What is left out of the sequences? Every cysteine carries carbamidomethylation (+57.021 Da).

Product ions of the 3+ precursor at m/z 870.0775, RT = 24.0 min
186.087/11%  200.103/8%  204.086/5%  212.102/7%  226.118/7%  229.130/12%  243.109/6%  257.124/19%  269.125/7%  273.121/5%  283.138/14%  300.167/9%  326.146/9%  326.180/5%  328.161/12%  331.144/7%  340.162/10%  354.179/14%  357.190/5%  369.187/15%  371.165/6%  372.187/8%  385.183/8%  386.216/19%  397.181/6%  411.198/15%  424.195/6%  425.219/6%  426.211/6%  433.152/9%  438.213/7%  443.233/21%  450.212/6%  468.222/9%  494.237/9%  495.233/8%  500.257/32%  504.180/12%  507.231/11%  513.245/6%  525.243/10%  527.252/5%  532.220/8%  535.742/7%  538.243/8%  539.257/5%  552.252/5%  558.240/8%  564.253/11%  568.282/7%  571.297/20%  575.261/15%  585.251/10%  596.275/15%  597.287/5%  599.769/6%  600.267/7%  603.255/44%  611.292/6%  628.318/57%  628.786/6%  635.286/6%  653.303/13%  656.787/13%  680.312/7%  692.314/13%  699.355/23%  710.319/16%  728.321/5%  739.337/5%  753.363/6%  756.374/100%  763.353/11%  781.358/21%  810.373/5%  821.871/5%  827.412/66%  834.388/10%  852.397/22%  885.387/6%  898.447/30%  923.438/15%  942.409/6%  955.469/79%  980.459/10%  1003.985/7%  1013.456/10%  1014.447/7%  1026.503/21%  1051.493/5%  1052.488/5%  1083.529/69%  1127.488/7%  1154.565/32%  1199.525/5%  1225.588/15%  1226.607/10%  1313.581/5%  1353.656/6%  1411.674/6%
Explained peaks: 186.087 [int. GGA], 200.103 [int. GAA], 212.102 [int. GGP], 226.118 [int. GAP], 243.109 [int. GAGG], 257.124 [int. AGGA], 269.125 [int. GGPG], 273.121 [int. SGGA], 283.138 [int. GGAP], 331.144 [b_3], 340.162 [int. PGAGG], 369.187 [y_4-NH3], 386.216 [y_4], 411.198 [int. PGAGGA], 426.211 [y_5-NH3], 443.233 [y_5], 500.257 [y_6], 532.220 [b_6], 571.297 [y_7], 575.261 [a_7], 585.251 [b_7-H2O], 603.255 [b_7], 611.292 [y_8-NH3], 628.318 [y_8], 699.355 [y_9], 739.337 [y_10-NH3], 756.374 [y_10], 810.373 [y_11-NH3], 827.412 [y_11], 885.387 [b_11], 898.447 [y_12], 942.409 [b_12], 955.469 [y_13], 1013.456 [b_13], 1026.503 [y_14], 1083.529 [y_15], 1127.488 [b_15], 1154.565 [y_16], 1225.588 [y_17], 1353.656 [y_19]
What it could be: {"VACSGGAPGAGGAGGAGGAAAGAGAAGAGAGGPGGR": "very high, 99%"}
Mods: only the fixed ones
Chemical formula: C102H166N40O39S
Precursor error: +5.8 ppm
Intensity explained: 62%
Protein: Frizzled-8 (FZD8, Q9H461)
Position in protein: 338-373
Observed mass: 2607.211 Da

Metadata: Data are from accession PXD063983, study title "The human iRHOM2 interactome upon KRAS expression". The sample under study is from Homo sapiens. The sample: material: cells (anti-HA immunoprecipitate); genotype: HA-iRhom2 wild type; treatment: KRAS G12V expression; medium: DMEM high glucose with 10% FBS; extract: anti-HA pull-down, on-bead tryptic digest. Enzyme: trypsin. The instrument in this experiment was Q Exactive; ions were fragmented by HCD.